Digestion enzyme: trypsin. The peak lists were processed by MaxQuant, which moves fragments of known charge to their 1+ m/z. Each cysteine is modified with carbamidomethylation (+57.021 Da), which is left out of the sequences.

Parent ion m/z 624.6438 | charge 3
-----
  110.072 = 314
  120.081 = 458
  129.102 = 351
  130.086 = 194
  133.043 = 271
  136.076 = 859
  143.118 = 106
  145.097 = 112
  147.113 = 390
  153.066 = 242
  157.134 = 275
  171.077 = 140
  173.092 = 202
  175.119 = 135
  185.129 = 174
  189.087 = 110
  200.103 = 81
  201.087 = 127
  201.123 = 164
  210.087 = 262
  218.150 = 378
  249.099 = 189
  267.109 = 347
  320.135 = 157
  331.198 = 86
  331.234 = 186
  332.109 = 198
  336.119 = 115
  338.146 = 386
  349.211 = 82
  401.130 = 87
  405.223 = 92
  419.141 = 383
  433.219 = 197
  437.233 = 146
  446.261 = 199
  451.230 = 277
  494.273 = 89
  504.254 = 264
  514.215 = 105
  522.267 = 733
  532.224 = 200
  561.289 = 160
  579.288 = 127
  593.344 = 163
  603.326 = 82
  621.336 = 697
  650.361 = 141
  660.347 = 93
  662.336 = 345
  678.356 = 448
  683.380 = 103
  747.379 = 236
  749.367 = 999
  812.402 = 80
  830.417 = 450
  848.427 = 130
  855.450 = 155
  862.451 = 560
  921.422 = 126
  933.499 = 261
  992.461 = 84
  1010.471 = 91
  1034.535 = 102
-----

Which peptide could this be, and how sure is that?
EHALAVGCTALSTDDIAK
Reliability: 99%
Other candidates: none in contention

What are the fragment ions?
imm. H 110.07, y1-H2O 129.10, y1-NH3 130.09, imm. C(cam) 133.04, int(TA-CO) 145.10, y1 147.11, int(AL-CO) 157.13, int(ST-H2O) 171.08, int(TA) 173.09, int(AL) 185.13, int(ST) 189.09, y2-NH3 201.12, y2 218.15, b2-H2O 249.10, b2 267.11, b3-H2O 320.14, y3 331.23, int(TDD) 332.11, b3 338.15, int(STDD) 419.14, b4-H2O 433.22, y4 446.26, b4 451.23, a5 494.27, b5-H2O 504.25, b5 522.27, y5 561.29, a6 593.34, b6-H2O 603.33, b6 621.34, a7 650.36, b7-H2O 660.35, y6 662.34, b7 678.36, y7 749.37, y8 862.45, b9-H2O 921.42, b10-H2O 992.46, b10 1010.47, y10 1034.54